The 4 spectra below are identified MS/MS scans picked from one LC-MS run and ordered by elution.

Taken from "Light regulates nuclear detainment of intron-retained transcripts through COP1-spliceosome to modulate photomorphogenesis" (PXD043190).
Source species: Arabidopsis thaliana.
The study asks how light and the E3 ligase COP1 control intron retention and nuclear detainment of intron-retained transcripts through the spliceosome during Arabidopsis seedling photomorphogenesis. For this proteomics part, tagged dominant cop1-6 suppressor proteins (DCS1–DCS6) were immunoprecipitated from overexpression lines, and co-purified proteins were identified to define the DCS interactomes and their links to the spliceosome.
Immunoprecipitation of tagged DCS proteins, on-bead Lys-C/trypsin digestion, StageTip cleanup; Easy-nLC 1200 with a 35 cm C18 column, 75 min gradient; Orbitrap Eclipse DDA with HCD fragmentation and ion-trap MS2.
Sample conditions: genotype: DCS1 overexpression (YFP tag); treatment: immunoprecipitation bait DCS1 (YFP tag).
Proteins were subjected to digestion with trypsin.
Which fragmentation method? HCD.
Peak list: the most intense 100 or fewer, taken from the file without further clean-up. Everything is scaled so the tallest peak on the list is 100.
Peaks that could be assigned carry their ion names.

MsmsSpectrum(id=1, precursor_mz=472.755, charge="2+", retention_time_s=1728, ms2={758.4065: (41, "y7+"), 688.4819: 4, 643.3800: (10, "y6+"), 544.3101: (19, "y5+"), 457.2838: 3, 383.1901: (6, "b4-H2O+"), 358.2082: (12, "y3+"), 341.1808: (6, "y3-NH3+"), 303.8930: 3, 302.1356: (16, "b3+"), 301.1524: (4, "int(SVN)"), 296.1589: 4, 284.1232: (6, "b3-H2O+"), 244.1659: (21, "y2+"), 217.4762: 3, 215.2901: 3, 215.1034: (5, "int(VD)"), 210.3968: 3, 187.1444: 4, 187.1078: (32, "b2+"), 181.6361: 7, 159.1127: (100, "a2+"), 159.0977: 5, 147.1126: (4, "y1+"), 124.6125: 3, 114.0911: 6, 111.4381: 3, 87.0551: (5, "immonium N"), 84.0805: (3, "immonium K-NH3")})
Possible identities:
1. SVDVSVNPK (high, 99%)

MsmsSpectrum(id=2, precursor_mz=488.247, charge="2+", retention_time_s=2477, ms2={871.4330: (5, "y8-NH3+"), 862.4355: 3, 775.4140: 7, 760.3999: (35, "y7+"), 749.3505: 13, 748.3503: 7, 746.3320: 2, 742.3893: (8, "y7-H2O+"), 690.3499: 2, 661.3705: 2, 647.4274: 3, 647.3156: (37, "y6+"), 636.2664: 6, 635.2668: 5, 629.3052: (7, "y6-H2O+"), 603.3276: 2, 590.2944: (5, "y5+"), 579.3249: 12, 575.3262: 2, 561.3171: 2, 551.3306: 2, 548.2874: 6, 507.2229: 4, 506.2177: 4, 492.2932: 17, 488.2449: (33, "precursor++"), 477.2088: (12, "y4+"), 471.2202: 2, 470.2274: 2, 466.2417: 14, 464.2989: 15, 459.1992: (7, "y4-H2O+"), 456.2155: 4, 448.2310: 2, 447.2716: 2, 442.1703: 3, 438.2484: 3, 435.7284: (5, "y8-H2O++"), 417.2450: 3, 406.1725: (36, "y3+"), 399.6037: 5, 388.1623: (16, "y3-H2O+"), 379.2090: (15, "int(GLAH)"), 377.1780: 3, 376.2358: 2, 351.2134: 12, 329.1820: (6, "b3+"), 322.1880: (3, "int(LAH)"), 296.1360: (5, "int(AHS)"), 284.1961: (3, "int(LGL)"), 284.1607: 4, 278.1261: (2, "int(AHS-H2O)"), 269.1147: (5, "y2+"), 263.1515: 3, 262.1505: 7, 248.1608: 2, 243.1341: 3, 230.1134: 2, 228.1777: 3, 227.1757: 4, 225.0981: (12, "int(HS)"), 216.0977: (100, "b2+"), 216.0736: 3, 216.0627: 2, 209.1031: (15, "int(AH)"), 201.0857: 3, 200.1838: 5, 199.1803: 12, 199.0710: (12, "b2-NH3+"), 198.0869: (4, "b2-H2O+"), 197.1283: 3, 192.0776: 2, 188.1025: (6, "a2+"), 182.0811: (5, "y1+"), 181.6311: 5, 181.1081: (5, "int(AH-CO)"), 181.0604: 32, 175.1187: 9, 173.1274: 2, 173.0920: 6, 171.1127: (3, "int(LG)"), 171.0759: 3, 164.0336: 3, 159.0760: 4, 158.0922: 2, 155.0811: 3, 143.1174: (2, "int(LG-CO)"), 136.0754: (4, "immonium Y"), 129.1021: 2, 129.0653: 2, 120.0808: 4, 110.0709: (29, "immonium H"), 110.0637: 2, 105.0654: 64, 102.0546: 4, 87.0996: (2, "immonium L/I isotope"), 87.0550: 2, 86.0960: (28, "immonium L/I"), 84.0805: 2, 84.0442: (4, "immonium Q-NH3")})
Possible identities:
1. SQLGLAHSY (high, 99%)

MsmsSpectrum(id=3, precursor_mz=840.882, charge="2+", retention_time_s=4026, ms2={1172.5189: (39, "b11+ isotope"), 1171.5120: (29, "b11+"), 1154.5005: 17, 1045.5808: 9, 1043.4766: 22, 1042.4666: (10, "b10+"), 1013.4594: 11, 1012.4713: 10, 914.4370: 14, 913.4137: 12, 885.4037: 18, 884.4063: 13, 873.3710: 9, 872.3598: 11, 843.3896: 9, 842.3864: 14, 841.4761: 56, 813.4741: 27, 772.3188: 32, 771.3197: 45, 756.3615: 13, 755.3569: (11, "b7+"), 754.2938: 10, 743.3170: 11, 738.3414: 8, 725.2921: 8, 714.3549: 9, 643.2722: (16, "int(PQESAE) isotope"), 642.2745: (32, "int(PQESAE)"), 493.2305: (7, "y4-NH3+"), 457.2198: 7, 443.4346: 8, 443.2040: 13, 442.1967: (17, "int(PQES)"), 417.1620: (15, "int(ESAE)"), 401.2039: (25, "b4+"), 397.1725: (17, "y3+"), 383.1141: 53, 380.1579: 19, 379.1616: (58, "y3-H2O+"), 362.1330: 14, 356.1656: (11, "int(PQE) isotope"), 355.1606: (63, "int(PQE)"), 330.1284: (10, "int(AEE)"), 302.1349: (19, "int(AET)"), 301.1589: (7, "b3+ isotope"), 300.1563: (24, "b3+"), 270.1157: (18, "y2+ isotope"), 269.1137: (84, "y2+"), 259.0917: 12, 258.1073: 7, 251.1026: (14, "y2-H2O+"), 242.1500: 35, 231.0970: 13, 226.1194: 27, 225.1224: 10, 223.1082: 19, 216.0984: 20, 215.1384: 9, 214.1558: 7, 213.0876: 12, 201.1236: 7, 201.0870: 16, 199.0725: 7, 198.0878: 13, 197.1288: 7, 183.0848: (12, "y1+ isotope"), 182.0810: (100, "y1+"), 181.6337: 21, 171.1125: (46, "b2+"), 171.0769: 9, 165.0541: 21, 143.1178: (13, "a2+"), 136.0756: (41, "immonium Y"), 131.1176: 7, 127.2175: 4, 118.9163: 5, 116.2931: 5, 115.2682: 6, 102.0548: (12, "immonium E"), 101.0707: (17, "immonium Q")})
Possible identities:
1. VAETPQESAEEIQSY (high, 99%)

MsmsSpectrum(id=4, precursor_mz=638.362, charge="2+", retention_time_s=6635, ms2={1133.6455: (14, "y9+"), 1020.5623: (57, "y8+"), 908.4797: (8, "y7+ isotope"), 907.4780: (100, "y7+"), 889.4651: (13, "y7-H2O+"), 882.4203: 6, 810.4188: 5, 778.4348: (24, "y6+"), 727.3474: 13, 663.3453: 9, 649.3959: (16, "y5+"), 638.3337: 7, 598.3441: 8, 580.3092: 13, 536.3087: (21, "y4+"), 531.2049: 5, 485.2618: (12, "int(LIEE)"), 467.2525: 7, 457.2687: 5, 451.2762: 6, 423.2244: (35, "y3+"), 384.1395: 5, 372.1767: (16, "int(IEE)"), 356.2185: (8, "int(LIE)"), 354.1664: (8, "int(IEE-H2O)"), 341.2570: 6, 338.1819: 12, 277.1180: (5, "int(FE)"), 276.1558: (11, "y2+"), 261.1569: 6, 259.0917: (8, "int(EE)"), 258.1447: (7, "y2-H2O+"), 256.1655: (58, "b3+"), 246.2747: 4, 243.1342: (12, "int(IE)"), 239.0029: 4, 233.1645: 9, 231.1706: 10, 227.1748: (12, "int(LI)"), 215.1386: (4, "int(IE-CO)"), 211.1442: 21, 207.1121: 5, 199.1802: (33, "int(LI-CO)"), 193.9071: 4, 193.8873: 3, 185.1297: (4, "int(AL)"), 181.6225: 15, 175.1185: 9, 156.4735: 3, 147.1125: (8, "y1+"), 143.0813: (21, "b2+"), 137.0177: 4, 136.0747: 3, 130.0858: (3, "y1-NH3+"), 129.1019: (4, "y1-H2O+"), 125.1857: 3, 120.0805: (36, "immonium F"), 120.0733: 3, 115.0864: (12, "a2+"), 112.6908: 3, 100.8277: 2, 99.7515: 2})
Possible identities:
1. AALIEELLFEK (high, 99%)